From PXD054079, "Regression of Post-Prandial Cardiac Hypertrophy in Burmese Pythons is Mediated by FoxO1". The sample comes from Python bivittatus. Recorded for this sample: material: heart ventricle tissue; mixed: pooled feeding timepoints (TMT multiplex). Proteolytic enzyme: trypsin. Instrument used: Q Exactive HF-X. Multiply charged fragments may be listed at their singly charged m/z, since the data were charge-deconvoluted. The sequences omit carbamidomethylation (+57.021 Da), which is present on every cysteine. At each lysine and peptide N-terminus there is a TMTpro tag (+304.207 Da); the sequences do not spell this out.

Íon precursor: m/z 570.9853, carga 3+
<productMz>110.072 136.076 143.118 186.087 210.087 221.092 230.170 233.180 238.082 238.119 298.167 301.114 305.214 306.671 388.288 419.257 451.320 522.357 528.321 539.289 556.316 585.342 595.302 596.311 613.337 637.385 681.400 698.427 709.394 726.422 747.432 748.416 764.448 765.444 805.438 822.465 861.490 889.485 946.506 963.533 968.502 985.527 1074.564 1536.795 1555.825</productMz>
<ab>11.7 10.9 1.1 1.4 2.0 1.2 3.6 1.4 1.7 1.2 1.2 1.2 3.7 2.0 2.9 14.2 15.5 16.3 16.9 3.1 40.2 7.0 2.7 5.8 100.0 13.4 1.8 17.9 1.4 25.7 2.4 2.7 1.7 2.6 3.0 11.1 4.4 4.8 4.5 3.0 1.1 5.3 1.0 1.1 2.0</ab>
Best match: NHGLYGQDAK [confident]
Modifications: only the fixed ones
Calculated mass: 1709.9346 Da
Precursor mass error: -0.3 ppm
Protein: Glutathione S-transferase (GSTP1, A0A9F2WHP1)
Residues: 77-86
Species: Python bivittatus
Observed mass: 1709.934 Da
Peak identities: 110.072 -> H immonium, 136.076 -> Y immonium, 186.087 -> internal GQ, 221.092 -> internal YG, 298.167 -> b3-H2O^2, 301.114 -> internal GQD, 305.214 -> whole tag, 419.257 -> b1, 451.320 -> y1, 522.357 -> y2, 528.321 -> a2, 539.289 -> b2-NH3, 556.316 -> b2, 585.342 -> a3, 595.302 -> b8^2, 596.311 -> b3-NH3, 613.337 -> b3, 637.385 -> y3, 698.427 -> a4, 709.394 -> b4-NH3, 726.422 -> b4, 747.432 -> y4-H2O, 748.416 -> y4-NH3, 765.444 -> y4, 805.438 -> y5-NH3, 822.465 -> y5, 861.490 -> a5, 889.485 -> b5, 946.506 -> b6, 968.502 -> y6-NH3, 985.527 -> y6, 1074.564 -> b7